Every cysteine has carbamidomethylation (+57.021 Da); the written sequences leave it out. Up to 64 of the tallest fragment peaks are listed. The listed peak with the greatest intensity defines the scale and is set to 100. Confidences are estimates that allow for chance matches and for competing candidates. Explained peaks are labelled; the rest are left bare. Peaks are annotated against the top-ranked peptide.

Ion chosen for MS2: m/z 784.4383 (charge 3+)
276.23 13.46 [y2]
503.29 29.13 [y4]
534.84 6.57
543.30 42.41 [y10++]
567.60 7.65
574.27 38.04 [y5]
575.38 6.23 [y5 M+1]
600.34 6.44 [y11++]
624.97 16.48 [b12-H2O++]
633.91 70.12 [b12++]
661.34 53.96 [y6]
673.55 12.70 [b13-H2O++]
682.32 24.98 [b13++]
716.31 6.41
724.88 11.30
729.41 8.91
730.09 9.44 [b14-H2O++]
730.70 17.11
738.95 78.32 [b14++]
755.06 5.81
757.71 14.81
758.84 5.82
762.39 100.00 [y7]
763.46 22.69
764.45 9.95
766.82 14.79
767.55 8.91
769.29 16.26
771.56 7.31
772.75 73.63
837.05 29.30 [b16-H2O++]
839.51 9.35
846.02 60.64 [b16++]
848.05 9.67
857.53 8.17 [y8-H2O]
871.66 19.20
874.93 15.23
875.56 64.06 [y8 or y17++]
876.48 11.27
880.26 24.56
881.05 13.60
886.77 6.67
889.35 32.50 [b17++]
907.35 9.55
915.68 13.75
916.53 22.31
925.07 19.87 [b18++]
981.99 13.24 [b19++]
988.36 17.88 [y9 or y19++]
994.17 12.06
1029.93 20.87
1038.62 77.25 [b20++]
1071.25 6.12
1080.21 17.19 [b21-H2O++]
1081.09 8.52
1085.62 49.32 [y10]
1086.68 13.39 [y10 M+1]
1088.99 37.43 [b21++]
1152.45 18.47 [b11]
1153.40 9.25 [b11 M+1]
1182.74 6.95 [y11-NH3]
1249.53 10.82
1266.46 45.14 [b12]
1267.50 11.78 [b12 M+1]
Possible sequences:
- VFELLHSPASANPIITSANLTR - 0.99
Molecular formula: C105H171N29O32 | Mass error: +12.1 ppm | Share of listed intensity explained: 70% | Protein match: Importin beta 1 (Os05g0353400, B9FH83) | Protein positions: 435-456 | Species: Oryza sativa | Residues whose order the peaks leave open: V1-A11

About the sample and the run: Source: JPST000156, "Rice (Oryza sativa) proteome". Taxonomy: Oryza sativa. The sample: material: undifferentiated cultured cells; extract: tryptic digest; fraction: IEF fraction 5. The protein sample was treated with trypsin for digestion. The mass spectrometer was LTQ Orbitrap. Fragment m/z values are accurate only to about 0.5.